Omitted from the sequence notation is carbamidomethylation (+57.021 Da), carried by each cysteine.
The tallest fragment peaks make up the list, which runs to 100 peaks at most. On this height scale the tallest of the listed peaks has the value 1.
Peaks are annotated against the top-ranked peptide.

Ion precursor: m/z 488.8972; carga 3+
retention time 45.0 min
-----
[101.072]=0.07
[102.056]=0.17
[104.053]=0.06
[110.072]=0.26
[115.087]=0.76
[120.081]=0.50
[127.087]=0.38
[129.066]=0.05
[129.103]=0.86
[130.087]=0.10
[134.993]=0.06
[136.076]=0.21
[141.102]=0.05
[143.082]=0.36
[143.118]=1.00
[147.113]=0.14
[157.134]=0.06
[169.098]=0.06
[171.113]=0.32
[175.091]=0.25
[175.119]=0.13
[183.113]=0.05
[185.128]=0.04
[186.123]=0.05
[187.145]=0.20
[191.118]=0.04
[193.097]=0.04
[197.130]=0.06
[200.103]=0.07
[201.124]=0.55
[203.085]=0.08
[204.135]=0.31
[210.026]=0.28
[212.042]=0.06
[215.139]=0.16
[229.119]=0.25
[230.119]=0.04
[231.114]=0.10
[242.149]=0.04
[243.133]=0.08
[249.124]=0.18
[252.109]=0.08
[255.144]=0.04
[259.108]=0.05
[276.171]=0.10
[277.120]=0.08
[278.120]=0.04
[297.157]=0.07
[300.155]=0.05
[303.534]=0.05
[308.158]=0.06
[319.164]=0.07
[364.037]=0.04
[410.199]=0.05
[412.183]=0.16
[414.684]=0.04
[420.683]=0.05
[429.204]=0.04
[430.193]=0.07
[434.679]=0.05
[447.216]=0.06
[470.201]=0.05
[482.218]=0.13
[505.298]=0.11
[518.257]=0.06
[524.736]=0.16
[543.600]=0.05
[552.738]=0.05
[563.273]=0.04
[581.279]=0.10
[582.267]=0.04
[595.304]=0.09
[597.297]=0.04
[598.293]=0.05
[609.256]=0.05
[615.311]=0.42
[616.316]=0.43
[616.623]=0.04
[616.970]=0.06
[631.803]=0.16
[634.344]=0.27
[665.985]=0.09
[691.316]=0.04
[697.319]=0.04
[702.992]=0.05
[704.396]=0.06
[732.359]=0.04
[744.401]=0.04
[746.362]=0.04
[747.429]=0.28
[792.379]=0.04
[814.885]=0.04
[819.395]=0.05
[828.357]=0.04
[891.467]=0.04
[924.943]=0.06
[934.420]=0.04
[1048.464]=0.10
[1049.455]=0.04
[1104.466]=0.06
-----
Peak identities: 175.119 [y1]; 482.218 [y3]; 595.304 [y4]; 732.359 [y5]; 819.395 [y6]; 410.199 [y6++]; 934.420 [y7]; 1048.464 [y8]; 524.736 [y8++]; 581.279 [y9++]; 631.803 [y10++]; 697.319 [y11++]; 203.085 [b2]; 175.091 [a2]; 104.053 [imm(M)]; 110.072 [imm(H)]; 120.081 [imm(F)]
Possible identities:
* AMTLNDSHIFCR - high
PTMs: only the fixed ones | Molecular formula: C61H97N19O19S2 | Calculated mass: 1463.6650 Da | Precursor mass error: +3.3 ppm | Intensity explained: 17% | Bond coverage: 10 of 11 | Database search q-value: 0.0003

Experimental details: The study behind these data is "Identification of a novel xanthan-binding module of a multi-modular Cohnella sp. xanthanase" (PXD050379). Organism of origin: Cohnella sp. Sample conditions: strain: 56 VKM B-36720; genome: JAZDQE000000000; material: culture supernatant (secretome); extract: in-gel tryptic digest. Proteins were proteolysed with trypsin. The spectra come from Q Exactive HF, and fragmentation was by HCD.